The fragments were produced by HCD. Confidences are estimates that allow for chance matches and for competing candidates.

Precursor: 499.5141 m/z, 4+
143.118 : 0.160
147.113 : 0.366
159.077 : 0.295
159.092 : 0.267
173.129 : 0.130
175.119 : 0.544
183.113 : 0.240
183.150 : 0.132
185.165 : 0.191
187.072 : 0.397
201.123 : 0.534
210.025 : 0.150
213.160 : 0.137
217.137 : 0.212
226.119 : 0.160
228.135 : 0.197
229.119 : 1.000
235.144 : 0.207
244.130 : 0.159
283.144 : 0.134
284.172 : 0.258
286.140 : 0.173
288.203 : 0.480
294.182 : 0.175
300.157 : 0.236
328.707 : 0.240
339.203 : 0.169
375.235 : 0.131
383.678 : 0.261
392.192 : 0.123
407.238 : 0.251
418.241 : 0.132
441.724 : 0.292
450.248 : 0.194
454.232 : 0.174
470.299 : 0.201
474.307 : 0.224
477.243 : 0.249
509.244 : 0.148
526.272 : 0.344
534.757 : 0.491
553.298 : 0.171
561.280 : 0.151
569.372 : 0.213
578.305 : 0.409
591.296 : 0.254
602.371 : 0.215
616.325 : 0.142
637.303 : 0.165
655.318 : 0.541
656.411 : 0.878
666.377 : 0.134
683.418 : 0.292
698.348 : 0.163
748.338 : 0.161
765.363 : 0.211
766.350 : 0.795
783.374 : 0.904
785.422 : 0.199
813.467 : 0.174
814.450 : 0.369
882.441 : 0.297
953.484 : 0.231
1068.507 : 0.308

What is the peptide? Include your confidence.
LDKLVNMLDAVQENQHK
Reliability: high
Lower-ranked matches: none

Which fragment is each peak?
229.119 → b2
783.374 → y6
766.350 → y6-NH3
655.318 → y5
201.123 → a2
534.757 → y9++
187.072 → internal DA
814.450 → b7
147.113 → y1
526.272 → y4
1068.507 → y9
882.441 → y7
159.077 → internal DA-CO
441.724 → y7++
683.418 → b6
383.678 → y6-NH3++
284.172 → y2
591.296 → y10++
477.243 → y8++
300.157 → internal LDA
953.484 → y8
569.372 → b5
765.363 → y6-H2O
470.299 → b4
228.135 → internal VQ
185.165 → internal LV-CO
286.140 → internal DAV
339.203 → b3-H2O
637.303 → y5-H2O
244.130 → internal DK
509.244 → y13+++
213.160 → internal LV
666.377 → b6-NH3
392.192 → y6++

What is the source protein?
Caveolae-associated protein 2 (CAVIN2, O95810), residues 62 to 78.

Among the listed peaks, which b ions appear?
b2, b4, b5, b6 and b7.

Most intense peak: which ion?
m/z 229.119 is b2: the first 2 residues (LD), charge 1+.

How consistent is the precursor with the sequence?
That is an error of +0.9 ppm, since the calculated m/z is 499.5137.